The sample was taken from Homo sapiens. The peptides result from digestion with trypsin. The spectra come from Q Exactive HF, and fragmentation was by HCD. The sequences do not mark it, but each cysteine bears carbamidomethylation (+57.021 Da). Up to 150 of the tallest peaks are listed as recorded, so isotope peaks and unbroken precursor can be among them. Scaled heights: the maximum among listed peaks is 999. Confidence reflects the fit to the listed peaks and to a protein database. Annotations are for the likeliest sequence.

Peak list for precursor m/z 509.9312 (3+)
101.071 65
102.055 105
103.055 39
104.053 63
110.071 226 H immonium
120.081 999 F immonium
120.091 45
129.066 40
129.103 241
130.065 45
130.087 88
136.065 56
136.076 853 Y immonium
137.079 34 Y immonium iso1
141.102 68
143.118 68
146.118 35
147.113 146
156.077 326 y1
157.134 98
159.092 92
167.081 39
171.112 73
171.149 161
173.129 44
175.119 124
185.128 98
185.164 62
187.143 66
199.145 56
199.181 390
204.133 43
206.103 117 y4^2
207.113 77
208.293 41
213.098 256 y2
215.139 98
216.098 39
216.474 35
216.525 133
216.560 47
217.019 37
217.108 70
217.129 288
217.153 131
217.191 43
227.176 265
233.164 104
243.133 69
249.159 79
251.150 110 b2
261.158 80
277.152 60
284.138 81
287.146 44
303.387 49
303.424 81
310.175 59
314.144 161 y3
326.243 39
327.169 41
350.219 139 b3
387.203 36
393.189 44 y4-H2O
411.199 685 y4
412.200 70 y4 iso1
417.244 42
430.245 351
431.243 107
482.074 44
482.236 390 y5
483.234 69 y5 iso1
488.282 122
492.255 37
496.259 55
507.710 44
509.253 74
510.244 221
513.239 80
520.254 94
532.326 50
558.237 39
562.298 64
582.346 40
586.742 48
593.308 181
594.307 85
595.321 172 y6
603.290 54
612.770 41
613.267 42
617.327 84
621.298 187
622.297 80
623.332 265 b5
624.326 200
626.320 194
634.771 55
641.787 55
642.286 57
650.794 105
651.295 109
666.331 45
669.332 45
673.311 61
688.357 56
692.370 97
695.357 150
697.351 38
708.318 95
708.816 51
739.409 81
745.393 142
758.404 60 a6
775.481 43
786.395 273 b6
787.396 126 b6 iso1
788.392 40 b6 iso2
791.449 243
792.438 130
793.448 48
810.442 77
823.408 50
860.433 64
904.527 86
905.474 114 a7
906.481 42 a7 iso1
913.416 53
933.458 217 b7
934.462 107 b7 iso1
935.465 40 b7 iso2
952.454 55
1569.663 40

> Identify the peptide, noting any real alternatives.
IHVCLYFIAPTGH (prob. 99%)

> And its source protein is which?
Septin-6 (SEPTIN6, Q14141), residues 148 to 160.

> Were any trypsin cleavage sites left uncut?
Count: 0.

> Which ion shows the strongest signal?
The ion observed at m/z 120.081 is F immonium. It represents the immonium ion of phenylalanine.

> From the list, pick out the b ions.
b2, b3, b5, b6 and b7.